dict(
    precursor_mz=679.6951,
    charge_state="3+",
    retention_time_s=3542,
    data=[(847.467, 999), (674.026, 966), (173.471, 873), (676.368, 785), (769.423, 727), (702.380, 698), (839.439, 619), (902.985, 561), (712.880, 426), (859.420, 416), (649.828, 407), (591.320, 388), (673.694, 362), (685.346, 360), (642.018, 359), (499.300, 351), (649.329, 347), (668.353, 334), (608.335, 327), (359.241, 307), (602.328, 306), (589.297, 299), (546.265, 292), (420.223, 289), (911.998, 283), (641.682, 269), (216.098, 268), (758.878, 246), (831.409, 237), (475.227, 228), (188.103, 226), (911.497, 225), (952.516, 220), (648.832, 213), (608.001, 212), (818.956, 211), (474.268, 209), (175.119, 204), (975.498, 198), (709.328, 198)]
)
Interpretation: NTQGVLKDTQLHLDDAIR
Assignment confidence: very strong
Elemental formula: C86H145N27O30; Monoisotopic mass: 2036.0651 Da; Precursor mass error: -0.8 ppm; Matched intensity: 68%; Bonds covered: 15 of 17; Neutral mass: 2036.063 Da
Identified fragments:
m/z 175.119: y1
m/z 188.103: a2
m/z 216.098: b2
m/z 359.241: y3
m/z 420.223: y7++
m/z 474.268: y4
m/z 589.297: y5
m/z 591.320: y10++
m/z 608.001: y16+++
m/z 608.335: y16+++ 13C
m/z 641.682: y17+++
m/z 642.018: y17+++ 13C
m/z 648.832: y11++
m/z 668.353: b12++
m/z 673.694: prec-H2O+++
m/z 674.026: prec-NH3+++
m/z 702.380: y6
m/z 712.880: y12++
m/z 769.423: y13++
m/z 818.956: y14++
m/z 831.409: b15-NH3++
m/z 839.439: y7
m/z 847.467: y15++
m/z 902.985: y16-NH3++
m/z 911.497: y16++
m/z 911.998: y16++ 13C
m/z 952.516: y8

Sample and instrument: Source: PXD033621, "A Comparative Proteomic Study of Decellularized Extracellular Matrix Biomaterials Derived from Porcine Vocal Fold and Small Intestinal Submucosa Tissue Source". The sample comes from Sus scrofa. Sample conditions: material: vocal fold; treatment: native (not decellularized). Protease for the digest: trypsin. Spectra were acquired on Orbitrap Fusion.